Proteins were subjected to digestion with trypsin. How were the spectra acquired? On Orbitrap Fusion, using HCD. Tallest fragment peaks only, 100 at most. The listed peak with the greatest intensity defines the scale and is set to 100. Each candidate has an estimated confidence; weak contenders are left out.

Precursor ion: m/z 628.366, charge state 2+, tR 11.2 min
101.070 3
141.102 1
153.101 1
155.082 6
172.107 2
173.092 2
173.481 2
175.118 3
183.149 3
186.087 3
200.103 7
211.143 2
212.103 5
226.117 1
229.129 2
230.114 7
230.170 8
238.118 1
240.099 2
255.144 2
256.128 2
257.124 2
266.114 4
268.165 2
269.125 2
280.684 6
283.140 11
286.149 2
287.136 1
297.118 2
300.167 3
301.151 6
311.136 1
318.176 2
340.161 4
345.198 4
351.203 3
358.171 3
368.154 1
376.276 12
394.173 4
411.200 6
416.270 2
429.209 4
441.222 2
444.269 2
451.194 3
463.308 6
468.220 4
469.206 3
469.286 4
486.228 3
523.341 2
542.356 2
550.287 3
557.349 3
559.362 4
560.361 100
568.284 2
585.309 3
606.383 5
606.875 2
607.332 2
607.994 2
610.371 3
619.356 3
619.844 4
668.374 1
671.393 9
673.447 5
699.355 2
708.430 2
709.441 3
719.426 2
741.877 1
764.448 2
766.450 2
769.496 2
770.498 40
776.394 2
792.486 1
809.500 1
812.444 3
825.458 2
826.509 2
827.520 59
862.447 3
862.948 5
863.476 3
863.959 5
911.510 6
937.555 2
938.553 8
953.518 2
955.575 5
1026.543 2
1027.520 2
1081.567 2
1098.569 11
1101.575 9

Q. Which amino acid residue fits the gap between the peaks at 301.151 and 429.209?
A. The two peaks differ by 128.058; this matches glutamine (Q), residue mass 128.059.

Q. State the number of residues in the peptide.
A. Length: 11 residues.

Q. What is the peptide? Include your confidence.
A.
* AGATQGPLPSK(+229.16) (0.99)

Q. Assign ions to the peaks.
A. {"376.276": "y1", "463.308": "y2", "560.361": "y3", "673.447": "y4", "770.498": "y5", "827.520": "y6", "955.575": "y7", "200.103": "b3", "301.151": "b4", "429.209": "b5", "486.228": "b6", "542.356": "y3-H2O", "938.553": "y7-NH3", "469.286": "y7-H2O^2", "283.140": "b4-H2O", "411.200": "b5-H2O", "468.220": "b6-H2O", "469.206": "b6-NH3", "776.394": "b9-NH3", "862.447": "b10-H2O", "101.070": "a2", "172.107": "a3", "619.356": "precursor-H2O^2", "155.082": "internal GP", "173.092": "internal AT", "183.149": "internal PL-CO", "186.087": "internal QG", "211.143": "internal PL", "212.103": "internal TQ-H2O", "230.114": "internal TQ", "268.165": "internal GPL", "269.125": "internal TQG-H2O", "287.136": "internal TQG", "358.171": "internal GATQ", "230.170": "cleaved tag"}

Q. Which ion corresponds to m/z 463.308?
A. The ion y2 accounts for m/z 463.308: the last 2 residues (SK), charge 1+.

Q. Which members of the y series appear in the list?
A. y1, y2, y3, y4, y5, y6 and y7.

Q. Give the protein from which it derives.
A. Pherophorin domain-containing protein (CHLRE_06g258800v5, A0A2K3DMI5), residues 233 to 243 (other genes whose proteins hold it: 1).

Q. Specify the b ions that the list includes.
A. b3, b4, b5 and b6.